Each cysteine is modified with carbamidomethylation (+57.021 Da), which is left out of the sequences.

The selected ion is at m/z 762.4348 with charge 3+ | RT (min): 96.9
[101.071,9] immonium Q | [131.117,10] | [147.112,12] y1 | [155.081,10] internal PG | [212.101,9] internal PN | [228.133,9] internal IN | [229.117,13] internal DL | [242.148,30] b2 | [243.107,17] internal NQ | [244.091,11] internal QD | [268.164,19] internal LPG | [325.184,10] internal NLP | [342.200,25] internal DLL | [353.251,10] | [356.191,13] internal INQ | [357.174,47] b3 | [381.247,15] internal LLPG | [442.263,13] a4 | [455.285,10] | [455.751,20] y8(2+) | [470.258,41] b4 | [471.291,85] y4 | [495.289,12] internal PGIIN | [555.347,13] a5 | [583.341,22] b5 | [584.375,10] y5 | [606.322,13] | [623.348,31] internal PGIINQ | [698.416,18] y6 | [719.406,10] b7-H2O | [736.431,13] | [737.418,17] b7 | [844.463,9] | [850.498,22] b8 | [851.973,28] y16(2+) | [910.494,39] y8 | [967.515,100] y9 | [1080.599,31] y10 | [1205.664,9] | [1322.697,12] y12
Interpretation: LQDLLPGIINQLGPDNLPNLK
Chance of being right: 99%
Modifications: none
Formula: C103H173N27O31
Mass error: +1.5 ppm
Bond coverage: 14 of 20
From protein: Nascent polypeptide-associated complex subunit beta (Mp_1g07270, A0AAF6AMH8)
Taxon: Marchantia polymorpha
Stretches of unproven order: L1-Q2, P6-G7, N10-Q11, P14-D15, P18-L20

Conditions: Source organism: Marchantia polymorpha. Experimental condition: run type: fraction series; material: thallus with rhizoids; pooled conditions: Tak-1, Tak-2, Mpfer-1, Mpmri-1; extract: strong cation exchange fractionation; fraction: SCX fraction 6. Digested with trypsin. MS2 spectra: HCD, acquired on Q Exactive Plus.